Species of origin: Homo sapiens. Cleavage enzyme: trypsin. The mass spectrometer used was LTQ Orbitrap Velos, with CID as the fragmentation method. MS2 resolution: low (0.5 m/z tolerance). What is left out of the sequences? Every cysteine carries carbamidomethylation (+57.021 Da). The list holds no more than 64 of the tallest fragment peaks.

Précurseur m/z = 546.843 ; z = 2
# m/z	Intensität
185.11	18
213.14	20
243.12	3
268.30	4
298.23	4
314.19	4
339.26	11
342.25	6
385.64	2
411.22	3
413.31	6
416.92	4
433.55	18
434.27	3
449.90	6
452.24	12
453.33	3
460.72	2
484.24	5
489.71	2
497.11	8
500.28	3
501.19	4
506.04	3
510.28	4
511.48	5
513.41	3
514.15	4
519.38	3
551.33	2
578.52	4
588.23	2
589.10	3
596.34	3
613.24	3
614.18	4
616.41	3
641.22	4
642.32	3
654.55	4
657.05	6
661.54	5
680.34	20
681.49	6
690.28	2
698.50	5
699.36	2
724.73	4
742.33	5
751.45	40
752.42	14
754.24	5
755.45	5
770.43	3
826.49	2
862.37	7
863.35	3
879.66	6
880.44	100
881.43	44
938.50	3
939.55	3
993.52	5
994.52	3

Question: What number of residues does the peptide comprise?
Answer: Residues: 10.

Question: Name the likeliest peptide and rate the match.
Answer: VLEAEVLALK(+8)
Chance of being right: 0.99

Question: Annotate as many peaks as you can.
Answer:
a(2) 185.11
b(2) 213.14
y(2) 268.30
a(3) 314.19
y(3) 339.26
b(3) 342.25
y(4)-H2O 434.27
y(4) 452.24
y(4) iso1 453.33
y(9)++ 497.11
y(5) 551.33
b(6) 641.22
y(6) 680.34
y(6) iso1 681.49
y(7) 751.45
y(7) iso1 752.42
y(8)-H2O 862.37
y(8) 880.44
y(8) iso1 881.43
b(9) 938.50
y(9) 993.52
y(9) iso1 994.52

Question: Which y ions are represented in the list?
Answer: y2, y3, y4, y5, y6, y7, y8 and y9.

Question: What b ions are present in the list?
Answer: b2, b3, b6 and b9.

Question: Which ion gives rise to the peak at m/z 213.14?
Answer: mz=213.14; ion=b(2); description=the first 2 residues (VL), charge 1+